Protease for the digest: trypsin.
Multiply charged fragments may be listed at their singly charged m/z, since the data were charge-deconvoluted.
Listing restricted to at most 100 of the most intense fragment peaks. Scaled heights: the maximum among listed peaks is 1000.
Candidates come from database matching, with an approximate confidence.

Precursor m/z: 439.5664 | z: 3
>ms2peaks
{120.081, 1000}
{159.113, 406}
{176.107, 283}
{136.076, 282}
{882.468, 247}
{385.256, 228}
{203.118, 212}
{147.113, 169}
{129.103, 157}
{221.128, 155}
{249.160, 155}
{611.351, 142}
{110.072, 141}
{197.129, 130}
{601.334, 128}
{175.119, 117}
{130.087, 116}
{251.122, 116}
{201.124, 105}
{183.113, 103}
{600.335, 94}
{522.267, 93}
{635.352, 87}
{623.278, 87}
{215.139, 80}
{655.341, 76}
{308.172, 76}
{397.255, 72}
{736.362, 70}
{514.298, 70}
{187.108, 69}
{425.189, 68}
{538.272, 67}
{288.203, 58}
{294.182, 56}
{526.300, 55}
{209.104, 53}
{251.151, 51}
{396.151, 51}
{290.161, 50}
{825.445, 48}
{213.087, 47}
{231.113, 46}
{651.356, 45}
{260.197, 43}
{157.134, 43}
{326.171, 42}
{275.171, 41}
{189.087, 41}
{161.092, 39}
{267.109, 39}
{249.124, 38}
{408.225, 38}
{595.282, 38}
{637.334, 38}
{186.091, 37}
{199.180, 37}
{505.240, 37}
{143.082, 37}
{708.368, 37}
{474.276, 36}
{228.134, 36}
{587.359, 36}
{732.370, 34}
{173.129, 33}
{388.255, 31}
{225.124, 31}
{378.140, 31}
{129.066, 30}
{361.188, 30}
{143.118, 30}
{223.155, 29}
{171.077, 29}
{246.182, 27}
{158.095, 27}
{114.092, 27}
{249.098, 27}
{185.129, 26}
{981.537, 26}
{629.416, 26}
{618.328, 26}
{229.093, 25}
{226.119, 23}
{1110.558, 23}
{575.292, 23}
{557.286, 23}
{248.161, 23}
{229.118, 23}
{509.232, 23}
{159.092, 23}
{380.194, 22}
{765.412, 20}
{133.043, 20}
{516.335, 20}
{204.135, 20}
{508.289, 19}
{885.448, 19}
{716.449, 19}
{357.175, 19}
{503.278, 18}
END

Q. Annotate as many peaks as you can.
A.
mz,ion
147.113,y(1) +K
260.197,y(2) +I
397.255,y(3) +H
526.300,y(4) +E
655.341,y(5) +E
825.445,y(7) +GL
882.468,y(8) +G
981.537,y(9) +V
249.124,b(2) +FT
129.103,y(1)-H2O
130.087,y(1)-NH3
508.289,y(4)-H2O
637.334,y(5)-H2O
231.113,b(2)-H2O
221.128,a(2)
228.134,int. GGL
357.175,int. GGLE
378.140,int. EEH-H2O
380.194,int. EHI
396.151,int. EEH
509.232,int. LEEH
110.072,immonium H
120.081,immonium F

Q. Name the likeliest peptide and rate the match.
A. FTSVGGLEEHIK - 0.99

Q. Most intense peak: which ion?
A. The peak at m/z 120.081 is immonium F: the immonium ion of phenylalanine.

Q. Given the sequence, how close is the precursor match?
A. We calculate m/z 439.5663, so the error is +0.1 ppm.